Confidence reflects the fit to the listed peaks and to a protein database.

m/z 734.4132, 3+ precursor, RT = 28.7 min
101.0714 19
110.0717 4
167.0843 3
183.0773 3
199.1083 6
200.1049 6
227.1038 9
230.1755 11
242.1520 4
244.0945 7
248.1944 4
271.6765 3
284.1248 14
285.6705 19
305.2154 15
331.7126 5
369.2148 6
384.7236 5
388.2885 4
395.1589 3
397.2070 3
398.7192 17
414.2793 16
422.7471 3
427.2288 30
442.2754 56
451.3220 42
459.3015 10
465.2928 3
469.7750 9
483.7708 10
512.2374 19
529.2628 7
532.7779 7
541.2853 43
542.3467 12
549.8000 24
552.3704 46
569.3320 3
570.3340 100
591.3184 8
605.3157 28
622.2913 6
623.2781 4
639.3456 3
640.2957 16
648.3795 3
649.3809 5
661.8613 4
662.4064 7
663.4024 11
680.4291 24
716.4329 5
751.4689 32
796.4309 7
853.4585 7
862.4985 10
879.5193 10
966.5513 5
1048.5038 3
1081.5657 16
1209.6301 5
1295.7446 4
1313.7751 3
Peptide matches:
1. [TMTpro]-HQPEGLDQLQAQTK[TMTpro], confident
Theoretical neutral mass: 2200.2097 Da; Bond coverage: 12 of 13; Protein: Calsenilin (Kcnip3, Q9QXT8); Order not shown by the fragments: P3-E4
Labelled peaks:
101.0714 19 imm Q
110.0717 4 imm H
167.0843 3 unassigned
183.0773 3 unassigned
199.1083 6 int(PE-CO)
200.1049 6 int(QA)
227.1038 9 int(PE)
230.1755 11 unassigned
242.1520 4 int(QL)
244.0945 7 int(DQ)
248.1944 4 unassigned
271.6765 3 unassigned
284.1248 14 int(PEG)
285.6705 19 b2 2+
305.2154 15 whole tag
331.7126 5 y3-H2O 2+
369.2148 6 unassigned
384.7236 5 unassigned
388.2885 4 unassigned
395.1589 3 unassigned
397.2070 3 int(PEGL)
398.7192 17 b4 2+
414.2793 16 a1
422.7471 3 unassigned
427.2288 30 b5 2+
442.2754 56 b1
451.3220 42 y1
459.3015 10 unassigned
465.2928 3 unassigned
469.7750 9 unassigned
483.7708 10 b6 2+
512.2374 19 int(PEGLD)
529.2628 7 unassigned
532.7779 7 b7-NH3 2+
541.2853 43 b7 2+
542.3467 12 unassigned
549.8000 24 unassigned
552.3704 46 y2
569.3320 3 unassigned
570.3340 100 b2
591.3184 8 unassigned
605.3157 28 b8 2+
622.2913 6 unassigned
623.2781 4 unassigned
639.3456 3 unassigned
640.2957 16 int(PEGLDQ)
648.3795 3 unassigned
649.3809 5 b3-H2O
661.8613 4 b9 2+
662.4064 7 unassigned
663.4024 11 y3-NH3
680.4291 24 y3
716.4329 5 unassigned
751.4689 32 y4
796.4309 7 b4
853.4585 7 b5
862.4985 10 y5-NH3
879.5193 10 y5
966.5513 5 unassigned
1048.5038 3 unassigned
1081.5657 16 b7
1209.6301 5 b8
1295.7446 4 unassigned
1313.7751 3 unassigned

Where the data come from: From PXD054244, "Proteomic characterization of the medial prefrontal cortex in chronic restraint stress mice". Sample origin: Mus musculus. Conditions of this sample: material: medial prefrontal cortex. The protease used was trypsin. The instrument in this experiment was Orbitrap Fusion Lumos.